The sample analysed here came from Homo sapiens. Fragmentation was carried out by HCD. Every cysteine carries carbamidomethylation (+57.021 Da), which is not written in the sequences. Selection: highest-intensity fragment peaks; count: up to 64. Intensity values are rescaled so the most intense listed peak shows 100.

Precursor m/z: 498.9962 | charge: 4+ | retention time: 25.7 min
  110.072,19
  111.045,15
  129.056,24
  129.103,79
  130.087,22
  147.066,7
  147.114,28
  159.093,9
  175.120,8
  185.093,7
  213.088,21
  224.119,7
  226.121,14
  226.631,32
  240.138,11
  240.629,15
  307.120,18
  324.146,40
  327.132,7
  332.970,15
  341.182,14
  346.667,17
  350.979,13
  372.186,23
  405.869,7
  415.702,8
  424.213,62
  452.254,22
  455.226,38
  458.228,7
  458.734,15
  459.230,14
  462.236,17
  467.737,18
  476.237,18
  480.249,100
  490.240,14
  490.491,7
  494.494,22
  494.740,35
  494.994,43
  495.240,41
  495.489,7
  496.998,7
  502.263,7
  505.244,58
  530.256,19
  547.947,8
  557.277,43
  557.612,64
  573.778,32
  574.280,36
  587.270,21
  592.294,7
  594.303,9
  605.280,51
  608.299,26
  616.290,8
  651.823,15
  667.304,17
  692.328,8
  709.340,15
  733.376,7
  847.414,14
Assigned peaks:
y1 +K	147.114
y4 +EAE	476.237
y5 +E	605.280
y6 +K	733.376
y7 +N	847.414
y7++	424.213
y9++ +PD	530.256
y10++ +N	587.270
y13+++ +PDK	505.244
b3 +RWH	480.249
b3++	240.629
b5 +PD	692.328
b5++	346.667
b7++ +KN	467.737
b9++ +PD	573.778
b15+++	616.290
y1-H2O	129.103
y1-NH3	130.087
y4-H2O	458.228
y7-NH3++	415.702
b3-H2O	462.236
b7-H2O++	458.734
a3	452.254
p-H2O++++	494.494
p-NH3++++	494.740
internal PD-CO	185.093
internal PD	213.088
internal WH	324.146
internal NPD	327.132
internal PDK	341.182
internal NKE	372.186
internal PDKN	455.226
internal PDKNPD	667.304
Imm-H	110.072
Imm-W	159.093
p-NH3++++ isotope	494.994
p-NH3++++ 2nd isotope	495.240
p-NH3++++ 3rd isotope	495.489
b9++ isotope	574.280
Possible identities: {"RWHPDKNPDNKEEAEK": "99%"}
Modified residues: none | Monoisotopic mass: 1991.9450 Da | Precursor mass error: +5.4 ppm | Bonds covered: 9 of 15 | Protein: DnaJ homolog subfamily B member 8 (DNAJB8, Q8NHS0) | Location: 29-44 | Precursor neutral mass: 1991.956 Da